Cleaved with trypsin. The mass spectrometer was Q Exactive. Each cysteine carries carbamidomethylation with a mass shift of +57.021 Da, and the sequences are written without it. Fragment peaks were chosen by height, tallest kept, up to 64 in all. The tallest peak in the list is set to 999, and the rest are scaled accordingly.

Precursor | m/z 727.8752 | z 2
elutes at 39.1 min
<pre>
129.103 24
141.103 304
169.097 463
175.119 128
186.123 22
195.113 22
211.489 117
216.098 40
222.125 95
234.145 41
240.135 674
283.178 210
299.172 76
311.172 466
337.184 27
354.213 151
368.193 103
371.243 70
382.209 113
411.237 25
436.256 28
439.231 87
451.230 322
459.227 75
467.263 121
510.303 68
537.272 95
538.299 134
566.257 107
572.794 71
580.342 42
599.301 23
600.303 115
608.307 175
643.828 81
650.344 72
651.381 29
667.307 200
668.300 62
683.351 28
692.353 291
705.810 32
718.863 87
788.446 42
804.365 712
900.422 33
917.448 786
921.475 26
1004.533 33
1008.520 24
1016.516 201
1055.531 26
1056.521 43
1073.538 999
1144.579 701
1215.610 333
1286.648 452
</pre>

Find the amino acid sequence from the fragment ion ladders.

Precursor neutral mass is 1453.736 Da (m/z 727.8752, charge state 2+).

y-ion ladder, read starting at the C-terminus, from H2O plus a proton (19.018):
y1 175.119: +156.101 = R
y3 451.230: +276.111 = a gap that could be E + F
y4 566.257: +115.027 = D
y5 667.307: +101.050 = T
y6 804.365: +137.058 = H
y7 917.448: +113.083 = L/I
y8 1016.516: +99.068 = V
y9 1073.538: +57.022 = G
y10 1144.579: +71.041 = A
y11 1215.610: +71.031 = A
y12 1286.648: +71.038 = A
Going from the last y ion to the whole peptide (MH+): 168.10 = a gap that could be A + P

The b-ion series, read from the N-terminus, with a start of 1.007 (one proton):
b2 169.097: +168.090 = a gap that could be A + P
b3 240.135: +71.038 = A
b4 311.172: +71.037 = A
b5 382.209: +71.037 = A
b6 439.231: +57.022 = G
b7 538.299: +99.068 = V
b8 651.381: +113.082 = L/I
b9 788.446: +137.065 = H

These steps get as far as <168.090>AAAGVLHTD<276.111>R, leaving the gaps open. Each L may be isoleucine.

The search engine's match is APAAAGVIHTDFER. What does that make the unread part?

AP accounts for the 168.090 gap (calc. 168.090).
FE accounts for the 276.111 gap (calc. 276.111).
Its calculated mass is 1453.731 Da, and the precursor gives 1453.736.

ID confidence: 99%
Peak annotations:
- 175.119: y1
- 451.230: y3
- 566.257: y4
- 667.307: y5
- 804.365: y6
- 917.448: y7
- 459.227: y7^2
- 1016.516: y8
- 1073.538: y9
- 537.272: y9^2
- 1144.579: y10
- 572.794: y10^2
- 1215.610: y11
- 608.307: y11^2
- 1286.648: y12
- 643.828: y12^2
- 692.353: y13^2
- 169.097: b2
- 240.135: b3
- 311.172: b4
- 382.209: b5
- 439.231: b6
- 538.299: b7
- 651.381: b8
- 788.446: b9
- 900.422: y7-NH3
- 1055.531: y9-H2O
- 1056.521: y9-NH3
- 599.301: y11-H2O^2
- 683.351: y13-H2O^2
- 222.125: b3-H2O
- 141.103: a2
- 283.178: a4
- 354.213: a5
- 411.237: a6
- 510.303: a7
- 718.863: precursor-H2O^2
- 299.172: int(AAGV)
- 368.193: int(PAAAG)
- 467.263: int(PAAAGV)